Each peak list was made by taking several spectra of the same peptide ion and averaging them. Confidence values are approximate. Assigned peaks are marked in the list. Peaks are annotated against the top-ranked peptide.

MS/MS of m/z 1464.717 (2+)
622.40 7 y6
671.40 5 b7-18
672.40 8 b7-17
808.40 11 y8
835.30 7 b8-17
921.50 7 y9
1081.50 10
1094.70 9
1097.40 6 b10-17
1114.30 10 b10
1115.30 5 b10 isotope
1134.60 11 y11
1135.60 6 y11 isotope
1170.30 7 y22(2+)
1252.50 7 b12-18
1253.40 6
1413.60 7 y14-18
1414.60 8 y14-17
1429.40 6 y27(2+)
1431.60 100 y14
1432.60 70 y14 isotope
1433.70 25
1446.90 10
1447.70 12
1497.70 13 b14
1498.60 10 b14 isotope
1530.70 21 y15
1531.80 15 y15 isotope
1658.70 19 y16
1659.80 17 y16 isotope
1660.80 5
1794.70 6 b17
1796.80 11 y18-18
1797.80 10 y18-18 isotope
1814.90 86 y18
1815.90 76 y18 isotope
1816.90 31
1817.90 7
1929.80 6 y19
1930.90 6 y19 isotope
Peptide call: ASNTSEVYFDGVKVPAENVLGEVGDGFK 0.90
Modified residues: none
Molecular formula: C130H198N32O45
Backbone bonds with an ion: 11 of 27
Protein's organism: Rattus norvegicus
Residues the ladder does not order: S2-E6, V7-F9, G11-V12, P15-E17, N18-V19, G21-E22, V23-K28

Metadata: The sample was prepared from Rattus norvegicus. Fragmentation mode: CID. Fragments were measured at unit resolution, so match them within 0.5 m/z.